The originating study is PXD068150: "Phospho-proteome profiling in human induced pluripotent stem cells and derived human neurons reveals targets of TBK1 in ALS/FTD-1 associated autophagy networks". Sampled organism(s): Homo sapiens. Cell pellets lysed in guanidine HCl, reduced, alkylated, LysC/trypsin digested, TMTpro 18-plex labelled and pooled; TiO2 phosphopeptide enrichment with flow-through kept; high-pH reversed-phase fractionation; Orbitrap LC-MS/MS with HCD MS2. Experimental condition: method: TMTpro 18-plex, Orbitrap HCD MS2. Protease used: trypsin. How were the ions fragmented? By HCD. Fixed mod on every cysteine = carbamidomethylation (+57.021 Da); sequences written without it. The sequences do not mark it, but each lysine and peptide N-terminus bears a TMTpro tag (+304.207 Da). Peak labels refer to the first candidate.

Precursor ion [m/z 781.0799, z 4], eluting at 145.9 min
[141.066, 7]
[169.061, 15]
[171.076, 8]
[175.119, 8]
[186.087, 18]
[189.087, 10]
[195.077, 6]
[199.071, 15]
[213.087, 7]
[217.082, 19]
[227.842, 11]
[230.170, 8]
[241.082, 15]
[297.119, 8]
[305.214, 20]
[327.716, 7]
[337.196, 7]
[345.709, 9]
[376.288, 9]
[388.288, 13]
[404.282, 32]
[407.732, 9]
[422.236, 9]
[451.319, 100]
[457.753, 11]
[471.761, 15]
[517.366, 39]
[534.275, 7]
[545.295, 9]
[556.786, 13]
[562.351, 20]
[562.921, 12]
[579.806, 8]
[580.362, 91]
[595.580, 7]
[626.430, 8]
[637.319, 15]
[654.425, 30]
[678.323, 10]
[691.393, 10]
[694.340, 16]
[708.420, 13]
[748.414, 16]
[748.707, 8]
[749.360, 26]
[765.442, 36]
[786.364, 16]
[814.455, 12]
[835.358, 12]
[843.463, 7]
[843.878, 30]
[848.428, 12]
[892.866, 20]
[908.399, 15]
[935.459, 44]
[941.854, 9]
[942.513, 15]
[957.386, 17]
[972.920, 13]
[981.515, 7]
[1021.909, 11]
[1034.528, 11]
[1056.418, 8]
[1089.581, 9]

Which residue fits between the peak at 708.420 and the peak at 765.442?
Spacing 57.022 -> glycine (G), residue mass 57.021.

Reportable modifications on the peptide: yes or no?
Yes, it carries phosphorylation on S7 and phosphorylation on S10.

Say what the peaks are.
186.087: internal GQ
189.087: internal ES-CO
199.071: internal ES-H2O
217.082: internal ES
305.214: intact tag
327.716: b3++
345.709: y3-H2O++
376.288: a1
404.282: b1
407.732: b4++
451.319: y1
471.761: b5++
517.366: b2
545.295: b6++
562.351: y2-H2O
579.806: b7-H3PO4++
580.362: y2
626.430: a3
637.319: b8-H3PO4++
654.425: b3
691.393: y3-NH3
694.340: b9-H3PO4++
708.420: y3
748.414: y4-NH3
765.442: y4
814.455: b4
835.358: b11-H3PO4++
892.866: b12-H3PO4++
941.854: b12++
942.513: b5
957.386: b13-H3PO4++
981.515: y6
1021.909: b14-H3PO4++
1089.581: b6

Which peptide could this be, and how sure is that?
VLHCQFS(ph)DNS(ph)DDEESEGQEK
Certainty: 0.99

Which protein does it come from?
Kinesin-like protein KIF27 (KIF27, Q86VH2), residues 637 to 656.

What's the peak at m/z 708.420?
Identity of m/z 708.420: y3 - the last 3 residues (QEK), charge 1+.

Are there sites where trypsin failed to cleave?
Zero.